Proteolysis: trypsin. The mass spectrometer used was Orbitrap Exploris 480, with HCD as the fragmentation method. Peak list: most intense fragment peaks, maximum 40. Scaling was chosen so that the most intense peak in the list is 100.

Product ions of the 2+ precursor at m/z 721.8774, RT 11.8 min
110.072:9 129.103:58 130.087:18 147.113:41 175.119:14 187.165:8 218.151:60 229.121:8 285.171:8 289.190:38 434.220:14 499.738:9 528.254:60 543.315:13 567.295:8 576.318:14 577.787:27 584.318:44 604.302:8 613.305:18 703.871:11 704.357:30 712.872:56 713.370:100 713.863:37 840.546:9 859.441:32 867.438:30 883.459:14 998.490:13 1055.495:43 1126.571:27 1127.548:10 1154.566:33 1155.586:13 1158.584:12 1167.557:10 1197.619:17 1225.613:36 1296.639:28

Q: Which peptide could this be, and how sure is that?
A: QRGIEPGEMGVAAK, 99%

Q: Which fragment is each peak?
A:
precursor-NH3^2 713.370
b10^2 528.254
y2 218.151
y1-H2O 129.103
precursor-H2O^2 712.872
b5 584.318
b10 1055.495
y1 147.113
y3 289.190
b12 1225.613
b11 1154.566
y9 859.441
b8 867.438
b13 1296.639
b11^2 577.787
a11 1126.571
b12^2 613.305
y1-NH3 130.087
y6 576.318
b8^2 434.220
b9 998.490
y12 1158.584
b9^2 499.738
b12-H2O^2 604.302
b5-NH3 567.295
b2 285.171

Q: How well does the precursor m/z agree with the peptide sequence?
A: By calculation the m/z is 721.8747, which means an error of +3.8 ppm.

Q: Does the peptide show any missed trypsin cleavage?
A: After R2; 1 in total.

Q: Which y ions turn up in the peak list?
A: y1, y2, y3, y6, y9 and y12.